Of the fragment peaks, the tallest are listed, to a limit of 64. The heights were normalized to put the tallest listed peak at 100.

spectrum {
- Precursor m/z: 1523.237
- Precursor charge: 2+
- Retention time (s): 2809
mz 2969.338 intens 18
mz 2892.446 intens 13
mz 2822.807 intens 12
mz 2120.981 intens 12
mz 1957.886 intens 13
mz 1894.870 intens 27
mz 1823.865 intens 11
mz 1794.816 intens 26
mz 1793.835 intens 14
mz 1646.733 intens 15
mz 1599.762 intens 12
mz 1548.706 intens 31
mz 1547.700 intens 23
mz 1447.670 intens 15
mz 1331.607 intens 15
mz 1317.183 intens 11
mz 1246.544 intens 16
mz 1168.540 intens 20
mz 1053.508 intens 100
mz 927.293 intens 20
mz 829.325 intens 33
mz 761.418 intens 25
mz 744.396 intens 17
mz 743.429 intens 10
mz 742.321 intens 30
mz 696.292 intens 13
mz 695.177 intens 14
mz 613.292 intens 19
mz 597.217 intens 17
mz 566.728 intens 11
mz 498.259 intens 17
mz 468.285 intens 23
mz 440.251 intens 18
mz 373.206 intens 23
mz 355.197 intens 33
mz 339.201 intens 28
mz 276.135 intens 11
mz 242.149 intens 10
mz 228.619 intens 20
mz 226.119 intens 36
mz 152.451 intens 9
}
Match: SALTIQFIQSYFVTDYDPTIEDSYTK
Est. probability: 90%
Chemical formula: C140H205N29O47; Monoisotopic mass: 3044.4543 Da; Matched intensity: 51%; Bond coverage: 11 of 25; Protein's organism: Homo sapiens; Measured neutral mass: 3044.459 Da
Assigned peaks: 242.149 [internal-IQ], 276.135 [internal-QF], 355.197 [b4-H2O], 373.206 [b4], 468.285 [b5-H2O], 498.259 [y4], 613.292 [y5], 742.321 [y6], 744.396 [b7-NH3], 761.418 [b7], 1053.508 [y9], 1168.540 [y10], 1331.607 [y11], 1547.700 [y13], 1548.706 [y13+i], 1646.733 [y14], 1793.835 [y15]

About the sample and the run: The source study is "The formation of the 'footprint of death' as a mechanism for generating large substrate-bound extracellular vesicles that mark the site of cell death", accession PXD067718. The specimen is from Homo sapiens. Sample details: strain: A431; treatment: BH3-mimetic cocktail (ABT-737 plus S63845); dose: 2.5 µM ABT-737, 0.5 µM S63845. Proteolysis was carried out with trypsin. The measurements used Orbitrap Eclipse as the mass spectrometer and HCD for fragmentation.